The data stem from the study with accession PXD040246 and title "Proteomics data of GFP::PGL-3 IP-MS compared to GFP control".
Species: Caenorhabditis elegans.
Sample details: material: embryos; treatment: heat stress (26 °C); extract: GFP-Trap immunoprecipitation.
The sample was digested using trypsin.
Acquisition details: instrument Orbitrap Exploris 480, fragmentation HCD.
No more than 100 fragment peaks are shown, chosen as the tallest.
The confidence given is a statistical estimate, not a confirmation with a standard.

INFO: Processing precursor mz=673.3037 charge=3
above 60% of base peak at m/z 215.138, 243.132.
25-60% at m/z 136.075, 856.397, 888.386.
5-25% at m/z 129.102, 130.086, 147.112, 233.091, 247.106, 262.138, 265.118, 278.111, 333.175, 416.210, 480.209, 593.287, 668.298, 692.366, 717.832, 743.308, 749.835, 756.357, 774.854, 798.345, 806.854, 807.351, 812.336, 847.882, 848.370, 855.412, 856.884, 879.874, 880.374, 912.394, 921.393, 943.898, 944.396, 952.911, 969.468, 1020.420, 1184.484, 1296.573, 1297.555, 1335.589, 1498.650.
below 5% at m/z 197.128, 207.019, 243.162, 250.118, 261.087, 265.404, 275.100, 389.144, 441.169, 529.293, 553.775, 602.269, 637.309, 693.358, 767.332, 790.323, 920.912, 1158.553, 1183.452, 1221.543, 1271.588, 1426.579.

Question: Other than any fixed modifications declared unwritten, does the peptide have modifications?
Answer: Yes, the peptide has formylation on S7 and oxidation on M13.

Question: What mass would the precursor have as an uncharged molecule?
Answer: Result 2016.889 Da; calc: (m/z − 1.00728) × 3.

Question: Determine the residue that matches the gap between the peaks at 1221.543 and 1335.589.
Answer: The separation is 114.046, consistent with asparagine (N) at residue mass 114.043.

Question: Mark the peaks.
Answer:
147.112  y1+ +K
262.138  y2+ +D
333.175  y3+ +A
480.209  y4+ +M(ox)
593.287  y5+ +I
756.357  y6+ +Y
855.412  y7+ +V
969.468  y8+ +N
553.775  y9++ +H
1221.543  y10+ +S(fo)
1335.589  y11+ +N
668.298  y11++
1498.650  y12+ +Y
749.835  y12++
806.854  y13++ +N
888.386  y14++ +Y
952.911  y15++ +E
243.132  b2+ +LE
129.102  y1-H2O+
130.086  y1-NH3+
416.210  y4-CH4SO+
529.293  y5-CH4SO+
602.269  y10-H2O++
1271.588  y11-CH4SO+
717.832  y12-CH4SO++
774.854  y13-CH4SO++
798.345  y13-NH3++
879.874  y14-NH3++
943.898  y15-H2O++
944.396  y15-NH3++
215.138  a2+
250.118  YN-CO internal
278.111  YN internal
136.075  Imm-Y
807.351  y13++ isotope
880.374  y14-NH3++ isotope

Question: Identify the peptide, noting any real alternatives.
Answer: LEYNYNS(fo)HNVYIM(ox)ADK [90%]